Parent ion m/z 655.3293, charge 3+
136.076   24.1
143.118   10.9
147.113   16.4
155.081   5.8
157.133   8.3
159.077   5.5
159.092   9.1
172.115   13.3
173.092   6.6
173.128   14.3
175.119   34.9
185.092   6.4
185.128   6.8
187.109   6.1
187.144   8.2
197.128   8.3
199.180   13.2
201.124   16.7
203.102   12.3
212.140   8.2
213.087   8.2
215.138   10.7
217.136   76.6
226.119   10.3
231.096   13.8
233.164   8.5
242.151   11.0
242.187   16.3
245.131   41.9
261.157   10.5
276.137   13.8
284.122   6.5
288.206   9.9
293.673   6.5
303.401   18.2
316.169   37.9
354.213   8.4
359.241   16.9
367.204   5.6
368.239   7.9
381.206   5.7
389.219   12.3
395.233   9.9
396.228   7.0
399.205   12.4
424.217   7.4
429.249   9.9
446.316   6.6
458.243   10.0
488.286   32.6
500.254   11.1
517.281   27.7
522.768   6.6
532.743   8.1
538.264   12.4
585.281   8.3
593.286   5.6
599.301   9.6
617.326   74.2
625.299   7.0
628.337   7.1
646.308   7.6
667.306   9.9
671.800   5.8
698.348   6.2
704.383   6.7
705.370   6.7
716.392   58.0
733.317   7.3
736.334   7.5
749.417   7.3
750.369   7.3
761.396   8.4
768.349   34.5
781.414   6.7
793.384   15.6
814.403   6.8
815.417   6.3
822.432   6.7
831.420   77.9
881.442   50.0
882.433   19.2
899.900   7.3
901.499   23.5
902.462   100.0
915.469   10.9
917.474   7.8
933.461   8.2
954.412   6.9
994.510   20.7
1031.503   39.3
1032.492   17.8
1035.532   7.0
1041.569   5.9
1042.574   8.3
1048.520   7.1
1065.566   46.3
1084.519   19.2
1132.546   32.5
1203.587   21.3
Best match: M[Oxidation]KLQPFATEADVEEALR
Match confidence: 99%
Modified residues: oxidation on M1
Error: -3.1 ppm
Explained intensity: 40%
Observed mass: 1962.966 Da
Assigned peaks:
902.462 y8
831.420 y7
617.326 y5
716.392 y6
1031.503 y9
175.119 y1
488.286 y4
1132.546 y10
517.281 b4
1203.587 y11
359.241 y3
276.137 b2
389.219 b3
500.254 b4-NH3
915.469 b8-H2O
458.243 b8-H2O++
667.306 y12-NH3++
288.206 y2
761.396 b6
212.140 b2-CH4SO
814.403 y7-NH3
522.768 b9-H2O++
815.417 b7-NH3
381.206 b6++
593.286 y11-H2O++

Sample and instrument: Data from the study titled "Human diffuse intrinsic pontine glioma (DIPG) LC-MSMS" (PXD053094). Sample organism: Homo sapiens. The sample: material: anti-Flag immunoprecipitate from whole-cell lysate; extract: Flag affinity pull-down, SDS-PAGE gel bands. Protease for the digest: trypsin. Mass spectrometer: Q Exactive HF. Fragmentation method: HCD.